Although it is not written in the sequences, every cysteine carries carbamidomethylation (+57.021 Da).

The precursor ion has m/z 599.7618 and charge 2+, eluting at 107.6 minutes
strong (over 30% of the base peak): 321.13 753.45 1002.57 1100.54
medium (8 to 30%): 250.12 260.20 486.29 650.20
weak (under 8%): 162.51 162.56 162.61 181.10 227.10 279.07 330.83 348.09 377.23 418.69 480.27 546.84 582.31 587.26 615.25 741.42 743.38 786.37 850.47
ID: T(ph)PS(ph)PGLPELK
Estimated probability: 0.90
Mods: phosphorylation on T1 and phosphorylation on S3 | Precursor error: +0.6 ppm | Explained intensity: 30% | Bonds covered: 4 of 9 | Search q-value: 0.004 | Source protein: Reticulon (rtn1b, A0A6P6RNL2) | Position in protein: 529-538 | Measured neutral mass: 1197.509 Da
Identified fragments:
| m/z | ion |
|---|---|
| 260.20 | y2 +LK |
| 486.29 | y4 +PE |
| 753.45 | y7 +PGL |
| 377.23 | y7++ |
| 279.07 | b2 +T(ph)P |
| 181.10 | b2-H3PO4 |
| 348.09 | b3-H3PO4 |
| 615.25 | b6-H3PO4 |

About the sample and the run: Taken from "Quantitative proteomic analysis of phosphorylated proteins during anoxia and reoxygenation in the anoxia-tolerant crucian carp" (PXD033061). The biological source of the sample is Carassius carassius. The sample: material: brain; extract: phosphopeptides (TiO2 enrichment). Protease used: trypsin. Spectra were acquired on Q Exactive.